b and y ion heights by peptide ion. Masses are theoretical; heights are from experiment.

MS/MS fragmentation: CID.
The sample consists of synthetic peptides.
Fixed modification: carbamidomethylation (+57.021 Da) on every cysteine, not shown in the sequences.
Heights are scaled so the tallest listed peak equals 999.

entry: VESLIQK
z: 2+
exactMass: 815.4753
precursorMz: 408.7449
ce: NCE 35
MZ: [717.414, 670.377, 588.372, 542.318, 501.340, 388.255, 316.150, 275.171, 229.118, 147.113]
intensity: [110, 20, 999, 20, 40, 40, 20, 20, 410, 30]
annotation: ["y6", "b6", "y5", "b5", "y4", "y3", "b3", "y2", "b2", "y1"]

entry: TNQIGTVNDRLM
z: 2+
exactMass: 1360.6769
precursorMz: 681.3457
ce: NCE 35
MZ: [1212.633, 1146.594, 1099.549, 1018.535, 943.448, 905.451, 848.429, 828.421, 747.382, 714.378, 648.313, 630.822, 615.310, 606.820, 573.800, 550.278, 534.270, 514.262, 509.771, 457.241, 453.229, 419.243, 344.156, 263.142, 216.098]
intensity: [10, 70, 70, 290, 30, 999, 160, 20, 170, 50, 390, 20, 50, 180, 100, 140, 80, 170, 20, 200, 10, 70, 180, 30, 40]
annotation: ["b11", "y10", "b10", "y9", "b9", "y8", "y7", "b8", "y6", "b7", "y5", "y11^2+", "b6", "b11^2+", "y10^2+", "b10^2+", "y4", "b5", "y9^2+", "b4", "y8^2+", "y3", "b3", "y2", "b2"]

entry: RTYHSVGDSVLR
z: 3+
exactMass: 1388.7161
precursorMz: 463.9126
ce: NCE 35
MZ: [832.452, 745.420, 646.352, 645.310, 608.309, 589.330, 558.278, 551.767, 502.233, 474.303, 421.219, 416.730, 401.204, 387.271, 373.214, 323.680, 288.203, 279.643, 175.119]
intensity: [87, 174, 999, 87, 22, 109, 239, 22, 43, 195, 65, 22, 152, 43, 217, 586, 65, 217, 43]
annotation: ["y8", "y7", "y6", "b5", "b11^2+", "y5", "b4", "b10^2+", "b9^2+", "y4", "b3", "y8^2+", "b7^2+", "y3", "y7^2+", "y6^2+", "y2", "b4^2+", "y1"]

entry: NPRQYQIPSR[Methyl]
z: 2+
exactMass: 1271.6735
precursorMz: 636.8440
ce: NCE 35
MZ: [1084.553, 905.484, 900.469, 787.385, 777.425, 659.326, 614.362, 579.823, 531.296, 499.264, 496.263, 486.303, 453.246, 394.196, 389.216, 373.219, 368.204, 330.167, 307.685, 276.167, 212.103, 189.135]
intensity: [420, 529, 999, 230, 350, 60, 360, 320, 759, 10, 30, 160, 10, 50, 10, 420, 90, 20, 30, 20, 40, 90]
annotation: ["b9", "y7", "b7", "b6", "y6", "b5", "y5", "y9^2+", "y8^2+", "b8^2+", "b4", "y4", "y7^2+", "b6^2+", "y6^2+", "y3", "b3", "b5^2+", "y5^2+", "y2", "b2", "y1"]